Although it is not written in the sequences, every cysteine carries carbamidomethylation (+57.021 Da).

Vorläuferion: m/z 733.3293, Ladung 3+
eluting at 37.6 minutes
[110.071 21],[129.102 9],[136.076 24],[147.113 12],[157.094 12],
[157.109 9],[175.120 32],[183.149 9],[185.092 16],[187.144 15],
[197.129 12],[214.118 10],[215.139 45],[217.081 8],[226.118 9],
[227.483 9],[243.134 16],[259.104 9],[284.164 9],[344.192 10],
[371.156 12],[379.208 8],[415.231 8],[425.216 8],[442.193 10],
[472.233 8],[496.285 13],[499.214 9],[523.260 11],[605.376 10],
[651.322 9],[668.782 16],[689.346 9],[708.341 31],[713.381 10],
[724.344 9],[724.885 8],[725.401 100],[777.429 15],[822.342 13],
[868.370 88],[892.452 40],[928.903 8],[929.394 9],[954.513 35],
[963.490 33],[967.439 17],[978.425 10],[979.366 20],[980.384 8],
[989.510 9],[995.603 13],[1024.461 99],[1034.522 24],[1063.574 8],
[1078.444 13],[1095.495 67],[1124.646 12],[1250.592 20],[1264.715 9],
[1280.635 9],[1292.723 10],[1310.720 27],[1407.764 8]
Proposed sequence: EIVNVGHSFHVNFEDSDN[Ammonia-loss]R (prob. 0.20) / EIVNVGHSFHVN[Ammonia-loss]FEDSDNR (prob. 0.20)
These differ only in where the modification sits.
Identified fragments (best match): 110.071 [imm(H)] | 157.109 [y1-H2O] | 175.120 [y1] | 215.139 [a2] | 243.134 [b2] | 822.342 [y14++] | 928.903 [y16++] | 978.425 [y17++] | 979.366 [y8] | 1078.444 [y9]

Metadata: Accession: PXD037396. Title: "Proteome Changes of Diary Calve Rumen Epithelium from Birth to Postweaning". The sample originates from Bos taurus. Sample conditions: strain: Holstein; material: rumen epithelium. Proteins were cut into peptides with trypsin. Spectra were acquired by HCD fragmentation; the instrument was Q Exactive HF.